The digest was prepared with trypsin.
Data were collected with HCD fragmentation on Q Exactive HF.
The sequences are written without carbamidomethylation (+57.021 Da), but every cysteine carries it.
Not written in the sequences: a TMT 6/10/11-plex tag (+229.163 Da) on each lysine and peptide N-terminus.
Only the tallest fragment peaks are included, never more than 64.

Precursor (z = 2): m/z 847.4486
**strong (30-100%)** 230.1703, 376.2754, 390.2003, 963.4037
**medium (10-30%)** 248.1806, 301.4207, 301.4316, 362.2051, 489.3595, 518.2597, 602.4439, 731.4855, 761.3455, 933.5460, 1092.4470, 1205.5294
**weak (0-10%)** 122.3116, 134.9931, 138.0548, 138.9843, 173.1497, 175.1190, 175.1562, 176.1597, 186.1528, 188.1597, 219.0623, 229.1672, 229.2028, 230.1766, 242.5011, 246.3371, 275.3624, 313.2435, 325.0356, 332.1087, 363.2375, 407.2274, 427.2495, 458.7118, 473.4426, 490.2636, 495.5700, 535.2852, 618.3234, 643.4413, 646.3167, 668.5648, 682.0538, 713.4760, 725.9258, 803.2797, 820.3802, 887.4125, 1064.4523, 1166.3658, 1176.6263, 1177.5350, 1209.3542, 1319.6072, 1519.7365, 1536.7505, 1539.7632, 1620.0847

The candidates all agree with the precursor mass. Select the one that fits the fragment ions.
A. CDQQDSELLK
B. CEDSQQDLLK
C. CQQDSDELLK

C
Tally of matched b and y ions: 10 for A, 6 for B and 13 for C.

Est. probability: 0.99
Matched peaks: 230.1703: whole tag, 332.1087: SDE internal, 362.2051: a_1, 376.2754: y_1, 390.2003: b_1, 489.3595: y_2, 490.2636: a_2, 518.2597: b_2, 602.4439: y_3, 618.3234: a_3, 646.3167: b_3, 713.4760: y_4-H2O, 731.4855: y_4, 761.3455: b_4, 933.5460: y_6, 963.4037: b_6, 1064.4523: a_7, 1092.4470: b_7, 1176.6263: y_8, 1177.5350: a_8, 1205.5294: b_8